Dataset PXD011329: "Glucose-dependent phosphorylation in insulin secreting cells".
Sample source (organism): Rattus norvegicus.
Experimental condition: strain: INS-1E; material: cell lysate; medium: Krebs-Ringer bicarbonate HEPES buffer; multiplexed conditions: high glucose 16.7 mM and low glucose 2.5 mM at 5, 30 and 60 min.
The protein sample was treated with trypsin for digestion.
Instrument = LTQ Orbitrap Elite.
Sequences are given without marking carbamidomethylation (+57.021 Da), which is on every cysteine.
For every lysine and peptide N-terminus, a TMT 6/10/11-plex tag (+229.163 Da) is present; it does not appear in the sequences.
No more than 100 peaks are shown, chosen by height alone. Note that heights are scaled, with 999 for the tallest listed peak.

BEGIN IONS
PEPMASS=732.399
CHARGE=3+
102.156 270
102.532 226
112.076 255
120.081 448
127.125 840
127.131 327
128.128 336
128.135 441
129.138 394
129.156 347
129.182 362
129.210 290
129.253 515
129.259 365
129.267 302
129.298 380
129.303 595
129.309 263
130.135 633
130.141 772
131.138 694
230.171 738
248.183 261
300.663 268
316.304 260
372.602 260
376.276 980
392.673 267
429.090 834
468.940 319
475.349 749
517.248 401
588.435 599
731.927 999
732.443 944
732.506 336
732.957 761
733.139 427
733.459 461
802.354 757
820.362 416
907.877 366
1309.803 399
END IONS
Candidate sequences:
  DGDESSPILTSFELVK (confidence 0.90)
Modifications: only the fixed ones; Formula: C92[13C]8H161N19[15N]2O33; Explained intensity: 46%; Backbone bonds with an ion: 5 of 15; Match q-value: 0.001; Source protein: Phosphatidylinositol 3-kinase catalytic subunit type 3 (Pik3c3, O88763); Location: 239-254; Observed mass: 2194.175 Da; Order not shown by the fragments: D1-D3, E4-S6, P7-E13
Matched peaks:
F immonium: 120.081
reporter: 127.125
reporter: 127.131
reporter: 128.128
reporter: 128.135
reporter: 129.138
reporter: 130.135
reporter: 130.141
reporter: 131.138
whole tag: 230.171
y1: 376.276
y2: 475.349
b3: 517.248
y3: 588.435
b6-H2O: 802.354
b6: 820.362